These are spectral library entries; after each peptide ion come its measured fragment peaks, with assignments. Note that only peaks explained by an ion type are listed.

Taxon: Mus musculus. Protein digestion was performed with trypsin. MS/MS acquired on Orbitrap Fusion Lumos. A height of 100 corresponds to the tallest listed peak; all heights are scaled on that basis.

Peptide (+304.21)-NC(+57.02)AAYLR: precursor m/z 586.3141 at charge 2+
112.087 6 imm(R-NH3)
136.076 45 imm(Y)
158.092 20 y1-NH3
175.119 100 y1
271.176 16 y2-NH3
288.203 10 y2
303.112 25 internal C(+57.02)AA
305.214 35 whole tag
419.257 15 b1
434.239 10 y3-NH3
451.266 10 y3
522.303 9 y4
551.292 8 a2
579.287 24 b2
593.340 13 y5
622.330 10 a3
650.324 33 b3
693.367 11 a4
721.362 53 b4
753.371 13 y6
856.428 11 a5
884.424 16 b5
Estimated probability: 99%

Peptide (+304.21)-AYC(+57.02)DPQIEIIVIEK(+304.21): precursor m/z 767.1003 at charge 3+
136.075 14 imm(Y)
215.138 4 internal IE-CO
226.118 27 internal PQ
243.133 8 internal IE
305.214 17 whole tag
341.145 3 internal DPQ
376.251 14 b1
451.319 55 y1
468.244 3 internal PQIE
539.314 10 b2
562.351 10 y2-H2O
580.361 21 y2
693.445 21 y3
699.344 14 b3
792.513 14 y4
814.370 100 b4
905.597 5 y5
911.424 13 b5
1011.486 4 a6
1039.481 54 b6
1152.565 16 b7
1281.607 9 b8
Estimated probability: 99%

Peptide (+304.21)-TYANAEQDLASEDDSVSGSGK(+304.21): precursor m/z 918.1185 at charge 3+
136.075 10 imm(Y)
158.092 17 internal AN-CO
186.087 9 internal AN
189.086 11 internal SE-CO
201.087 9 internal AE
217.081 10 internal SE
244.092 28 internal QD
300.082 12 internal DDS-H2O
305.214 34 whole tag
318.093 10 internal DDS
355.124 15 internal EQD-H2O
373.135 11 internal EQD
406.261 34 b1
444.172 9 internal AEQD
451.319 33 y1
508.341 48 y2
569.325 63 b2
595.373 21 y3
612.370 8 a3
634.385 10 y4-H2O
640.361 72 b3
652.393 52 y4
721.416 11 y5-H2O
739.426 100 y5
754.404 96 b4
825.441 79 b5
954.482 66 b6
1082.544 15 b7
1180.541 10 b8-NH3
1197.568 87 b8
1310.653 23 b9
1381.685 13 b10
Estimated probability: 99%